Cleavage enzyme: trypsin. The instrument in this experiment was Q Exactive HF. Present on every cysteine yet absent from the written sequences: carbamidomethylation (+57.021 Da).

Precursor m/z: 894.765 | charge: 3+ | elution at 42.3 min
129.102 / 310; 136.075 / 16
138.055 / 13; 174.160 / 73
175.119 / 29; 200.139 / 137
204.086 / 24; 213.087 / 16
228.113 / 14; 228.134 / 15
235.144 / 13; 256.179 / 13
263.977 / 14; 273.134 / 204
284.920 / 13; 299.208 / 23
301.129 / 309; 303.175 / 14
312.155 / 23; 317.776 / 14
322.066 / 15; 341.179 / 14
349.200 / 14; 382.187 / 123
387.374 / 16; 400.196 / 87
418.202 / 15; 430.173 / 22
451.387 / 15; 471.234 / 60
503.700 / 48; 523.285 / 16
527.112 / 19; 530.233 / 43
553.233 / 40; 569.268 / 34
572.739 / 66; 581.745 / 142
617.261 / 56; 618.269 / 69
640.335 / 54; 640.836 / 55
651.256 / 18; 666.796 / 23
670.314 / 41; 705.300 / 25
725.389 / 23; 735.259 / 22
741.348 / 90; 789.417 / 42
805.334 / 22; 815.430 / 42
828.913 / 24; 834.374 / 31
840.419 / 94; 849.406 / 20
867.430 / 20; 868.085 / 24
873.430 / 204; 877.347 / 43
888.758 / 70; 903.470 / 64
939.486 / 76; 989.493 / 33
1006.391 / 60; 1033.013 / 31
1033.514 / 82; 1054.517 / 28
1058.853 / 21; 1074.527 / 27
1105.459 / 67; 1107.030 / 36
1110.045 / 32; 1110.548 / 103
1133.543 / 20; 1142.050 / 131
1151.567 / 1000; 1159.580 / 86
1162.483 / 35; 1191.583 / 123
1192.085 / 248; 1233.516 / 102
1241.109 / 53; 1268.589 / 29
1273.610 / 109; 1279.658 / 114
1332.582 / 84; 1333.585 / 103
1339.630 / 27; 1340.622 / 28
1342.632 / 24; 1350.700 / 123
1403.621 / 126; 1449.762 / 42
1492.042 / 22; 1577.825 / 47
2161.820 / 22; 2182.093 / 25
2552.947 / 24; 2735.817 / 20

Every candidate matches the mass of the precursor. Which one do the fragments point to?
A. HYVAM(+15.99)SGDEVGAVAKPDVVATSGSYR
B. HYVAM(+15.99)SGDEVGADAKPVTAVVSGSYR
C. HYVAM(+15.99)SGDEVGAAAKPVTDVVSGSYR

A
Looking at matched b and y ions, we get 37 for A, 26 for B and 25 for C.

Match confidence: 99%
Explained peaks:
y1 175.119
y5 569.268
y6 670.314
y7 741.348
y8 840.419
y9 939.486
y10 1054.517
y11 1151.567
y12 1279.658
y12(2+) 640.335
y13 1350.700
y14 1449.762
y14(2+) 725.389
y16 1577.825
y16(2+) 789.417
y18(2+) 903.470
y20(2+) 989.493
y21(2+) 1033.013
y23(2+) 1142.050
y24(2+) 1191.583
b2 301.129
b3 400.196
b4 471.234
b5 618.269
b6 705.300
b8 877.347
b9 1006.391
b9(2+) 503.700
b10 1105.459
b10(2+) 553.233
b11 1162.483
b11(2+) 581.745
b12 1233.516
b12(2+) 617.261
b13 1332.582
b13(2+) 666.796
b14 1403.621
y23-CH4SO(2+) 1110.045
y24-CH4SO(2+) 1159.580
b3-H2O 382.187
b8-H2O(2+) 430.173
b11-H2O(2+) 572.739
b13-CH4SO 1268.589
b14-CH4SO 1339.630
a2 273.134
prec-CH4SO(3+) 873.430
prec-H2O(3+) 888.758
internal-AK 200.139
internal-PD 213.087
internal-VGA 228.134
internal-VAK 299.208
internal-PDV 312.155
internal-KPD 341.179
Imm-Y 136.075
y12(2+) 13C 640.836
y24(2+) 13C 1192.085
b13 13C 1333.585
b14-CH4SO 13C 1340.622